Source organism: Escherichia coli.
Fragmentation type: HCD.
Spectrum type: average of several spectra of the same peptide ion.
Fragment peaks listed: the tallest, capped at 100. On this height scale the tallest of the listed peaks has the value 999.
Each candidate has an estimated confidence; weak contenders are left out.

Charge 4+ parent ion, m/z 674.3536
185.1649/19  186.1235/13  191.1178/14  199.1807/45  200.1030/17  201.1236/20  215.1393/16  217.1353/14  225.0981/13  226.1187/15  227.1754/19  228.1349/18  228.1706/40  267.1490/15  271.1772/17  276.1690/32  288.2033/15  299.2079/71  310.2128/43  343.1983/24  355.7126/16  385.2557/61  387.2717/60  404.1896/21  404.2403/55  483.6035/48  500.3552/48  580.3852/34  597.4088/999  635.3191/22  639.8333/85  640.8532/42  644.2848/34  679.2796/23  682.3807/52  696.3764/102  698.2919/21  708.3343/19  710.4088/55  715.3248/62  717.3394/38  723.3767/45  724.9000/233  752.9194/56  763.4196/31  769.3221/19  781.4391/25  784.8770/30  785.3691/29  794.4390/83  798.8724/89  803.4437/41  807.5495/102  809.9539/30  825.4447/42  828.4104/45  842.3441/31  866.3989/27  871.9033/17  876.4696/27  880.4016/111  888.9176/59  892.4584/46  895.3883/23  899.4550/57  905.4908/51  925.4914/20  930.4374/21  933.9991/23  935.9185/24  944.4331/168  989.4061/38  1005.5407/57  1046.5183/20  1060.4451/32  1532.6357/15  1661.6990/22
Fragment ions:
m/z 288.2033: y2 +LR
m/z 387.2717: y3 +V
m/z 500.3552: y4 +L
m/z 597.4088: y5 +P
m/z 299.2079: y5++
m/z 807.5495: y7 +PL
m/z 933.9991: y15++
m/z 228.1706: b2 +VK
m/z 343.1983: b3 +N(+0.98)
m/z 644.2848: b6 +GEN(+0.98)
m/z 715.3248: b7 +A
m/z 828.4104: b8 +L
m/z 899.4550: b9 +A
m/z 1046.5183: b10 +F
m/z 717.3394: b13++ +YSH
m/z 798.8724: b14++ +Y
m/z 880.4016: b15++ +Y
m/z 944.4331: b16++ +Q
m/z 271.1772: y2-NH3
m/z 580.3852: y5-NH3
m/z 925.4914: y15-NH3++
m/z 708.3343: b13-H2O++
m/z 935.9185: b16-NH3++
m/z 225.0981: internal SH
m/z 226.1187: internal QP
m/z 310.2128: internal PLV
Candidates, best first:
#1 VKN(+0.98)GEN(+0.98)ALAFYSHYYQPLPLVLR, very high, 99%
Molecular formula: C127H188N30O35
Share of listed intensity explained: 53%
Protein match: Bifunctional aspartokinase/homoserine dehydrogenase 1 (thrA, P00561)
Location: 771-793
Species: Escherichia coli
Order taken from the database: V1-K2, G4-N6, Y11-H13, P17-L18, L22-R23